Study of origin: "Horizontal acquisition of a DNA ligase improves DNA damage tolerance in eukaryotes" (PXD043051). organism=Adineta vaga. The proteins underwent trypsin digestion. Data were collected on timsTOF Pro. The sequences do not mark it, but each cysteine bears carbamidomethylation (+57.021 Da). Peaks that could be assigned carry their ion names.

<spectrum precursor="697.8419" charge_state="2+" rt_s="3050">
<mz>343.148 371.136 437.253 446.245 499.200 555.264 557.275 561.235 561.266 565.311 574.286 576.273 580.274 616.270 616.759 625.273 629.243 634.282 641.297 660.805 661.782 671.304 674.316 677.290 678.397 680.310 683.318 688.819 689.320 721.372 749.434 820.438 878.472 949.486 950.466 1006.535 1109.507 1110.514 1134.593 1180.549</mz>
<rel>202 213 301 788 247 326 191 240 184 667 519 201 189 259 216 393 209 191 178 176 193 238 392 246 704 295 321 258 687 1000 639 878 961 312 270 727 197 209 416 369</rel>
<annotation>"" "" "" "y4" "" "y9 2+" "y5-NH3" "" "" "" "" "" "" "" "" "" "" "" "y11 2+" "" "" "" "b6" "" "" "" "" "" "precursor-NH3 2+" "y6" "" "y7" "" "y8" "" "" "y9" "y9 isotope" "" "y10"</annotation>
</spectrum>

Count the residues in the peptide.
The peptide is 12 residues long.

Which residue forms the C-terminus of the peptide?
That is lysine (K).

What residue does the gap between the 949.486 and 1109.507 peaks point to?
The gap equals 160.021 and corresponds to cysteine (C) with carbamidomethylation, which has a residue mass of 160.031.

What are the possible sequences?
ITACEVFQPMAK [0.99]

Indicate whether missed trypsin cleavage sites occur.
Count: 0.

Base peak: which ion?
Ion: y6. m/z: 721.372. Corresponds to the last 6 residues (FQPMAK), charge 1+.

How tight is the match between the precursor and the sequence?
Referenced to the computed m/z of 697.8440, the error is -3.0 ppm.